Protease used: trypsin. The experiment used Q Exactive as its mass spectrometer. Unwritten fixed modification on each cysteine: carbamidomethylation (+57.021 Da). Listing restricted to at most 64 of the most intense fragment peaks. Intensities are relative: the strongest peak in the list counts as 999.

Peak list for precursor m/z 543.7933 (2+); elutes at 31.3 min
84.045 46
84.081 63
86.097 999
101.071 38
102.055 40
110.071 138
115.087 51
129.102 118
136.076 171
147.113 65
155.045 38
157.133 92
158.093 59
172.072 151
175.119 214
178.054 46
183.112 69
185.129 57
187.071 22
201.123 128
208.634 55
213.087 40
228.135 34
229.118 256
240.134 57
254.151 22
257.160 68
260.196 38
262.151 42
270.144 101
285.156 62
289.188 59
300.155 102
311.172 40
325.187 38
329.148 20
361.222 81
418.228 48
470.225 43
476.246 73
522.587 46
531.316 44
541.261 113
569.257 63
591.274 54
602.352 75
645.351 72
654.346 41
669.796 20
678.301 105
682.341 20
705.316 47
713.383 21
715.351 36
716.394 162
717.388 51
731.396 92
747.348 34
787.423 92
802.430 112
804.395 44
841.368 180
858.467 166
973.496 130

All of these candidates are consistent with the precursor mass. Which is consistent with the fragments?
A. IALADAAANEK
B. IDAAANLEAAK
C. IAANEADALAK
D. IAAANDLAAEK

B, namely IDAAANLEAAK.

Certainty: secure
Assigned peaks:
- 86.097: imm L/I
- 229.118: b2
- 858.467: y9
- 716.394: y7
- 973.496: y10
- 201.123: a2
- 129.102: y1-H2O
- 300.155: b3
- 787.423: y8
- 645.351: y6
- 257.160: y5-H2O²⁺
- 147.113: y1
- 84.081: imm K-NH3
- 289.188: y3
- 418.228: y4
- 84.045: imm E-H2O
- 531.316: y5
- 102.055: imm E
- 228.135: internal NL
- 187.071: internal DA
- 329.148: internal DAAA